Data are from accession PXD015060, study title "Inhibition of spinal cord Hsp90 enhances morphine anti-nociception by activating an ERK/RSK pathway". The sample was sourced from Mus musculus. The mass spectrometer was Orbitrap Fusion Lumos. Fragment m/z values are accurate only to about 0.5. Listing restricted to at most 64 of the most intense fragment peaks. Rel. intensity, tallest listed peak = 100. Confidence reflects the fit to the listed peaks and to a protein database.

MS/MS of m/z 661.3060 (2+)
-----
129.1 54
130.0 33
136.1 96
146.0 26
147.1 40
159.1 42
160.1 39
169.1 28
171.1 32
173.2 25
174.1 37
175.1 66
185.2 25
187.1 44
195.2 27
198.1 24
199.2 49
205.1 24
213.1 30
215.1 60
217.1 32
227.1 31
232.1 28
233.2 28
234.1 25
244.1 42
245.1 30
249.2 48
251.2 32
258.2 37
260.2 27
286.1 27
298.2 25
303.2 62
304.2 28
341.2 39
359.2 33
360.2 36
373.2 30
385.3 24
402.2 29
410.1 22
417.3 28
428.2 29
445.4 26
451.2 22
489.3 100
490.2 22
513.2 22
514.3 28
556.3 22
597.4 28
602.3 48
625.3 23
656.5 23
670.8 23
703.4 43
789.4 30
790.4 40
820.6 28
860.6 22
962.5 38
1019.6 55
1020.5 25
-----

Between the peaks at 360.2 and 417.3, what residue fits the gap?
A difference of 57.1 is observed; it matches glycine (G), residue mass 57.0.

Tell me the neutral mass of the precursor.
The value is 1320.597 Da, the product of (m/z − 1.00728) and 2.

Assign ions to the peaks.
mz,ion
489.3,y5
175.1,y1
303.2,b2 or y3
1019.6,y11
602.3,y6
703.4,y7
790.4,y8
962.5,y10
174.1,b1
360.2,b3
402.2,y4
232.1,y2
417.3,b4
514.3,b5-H2O
286.1,y3-NH3 or b2-NH3
146.0,a1
1020.5,y11 iso1
385.3,y4-NH3
490.2,y5 iso1

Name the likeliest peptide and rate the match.
#1 (ac)-MEGGDSTISVAGR (confidence 0.99)